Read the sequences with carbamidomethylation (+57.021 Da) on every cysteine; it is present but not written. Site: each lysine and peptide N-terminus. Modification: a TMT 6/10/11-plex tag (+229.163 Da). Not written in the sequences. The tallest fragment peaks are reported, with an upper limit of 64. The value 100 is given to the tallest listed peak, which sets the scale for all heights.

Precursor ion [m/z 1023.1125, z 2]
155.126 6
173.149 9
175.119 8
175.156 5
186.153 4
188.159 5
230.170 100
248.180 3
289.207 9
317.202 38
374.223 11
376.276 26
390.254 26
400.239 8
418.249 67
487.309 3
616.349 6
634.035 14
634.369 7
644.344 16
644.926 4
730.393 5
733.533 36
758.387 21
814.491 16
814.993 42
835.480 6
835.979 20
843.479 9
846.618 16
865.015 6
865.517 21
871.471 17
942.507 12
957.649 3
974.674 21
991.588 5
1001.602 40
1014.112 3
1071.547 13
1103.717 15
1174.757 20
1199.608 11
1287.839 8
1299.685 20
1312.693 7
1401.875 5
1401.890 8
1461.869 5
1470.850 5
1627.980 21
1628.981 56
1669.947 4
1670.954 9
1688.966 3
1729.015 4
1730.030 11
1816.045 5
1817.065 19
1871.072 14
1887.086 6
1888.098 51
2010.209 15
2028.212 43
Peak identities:
* 230.170 = whole tag
* 418.249 = b2
* 317.202 = b1
* 733.533 = y2
* 376.276 = y1
* 390.254 = a2
* 974.674 = y4
* 1627.980 = y10
* 758.387 = b5
* 1174.757 = y6
* 871.471 = b6
* 644.344 = b4
* 814.491 = y10^2+
* 846.618 = y3
* 1103.717 = y5
* 1071.547 = b8
* 942.507 = b7
* 1199.608 = b9
* 843.479 = a6
* 289.207 = a1
* 1401.890 = y8
* 400.239 = b2-18
* 1287.839 = y7
* 1312.693 = b10
* 835.480 = b11^2+
* 616.349 = a4
* 865.015 = y11^2+
* 730.393 = a5
* 1729.015 = y11
* 1669.947 = b11
* 487.309 = a3
* 957.649 = y4-17
* 1014.112 = parent-18^2+
Best candidate: STPENLAEQIKK
ID confidence: almost certain, 99%
Mods: only the fixed ones
Matched intensity: 55%
Protein match: Alanine dehydrogenase 1 (ald1, P63478)
Residues: 221-232
Organism: Staphylococcus aureus
Observed mass: 2044.210 Da
Stretches of unproven order: P3-E4

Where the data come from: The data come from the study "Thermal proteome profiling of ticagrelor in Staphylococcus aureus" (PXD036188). The sample was obtained from Staphylococcus aureus. Experimental condition: tmt mix: ticagrelor doses and temperatures (2D thermal proteome profiling). The digestion used trypsin. Instrument: Q Exactive.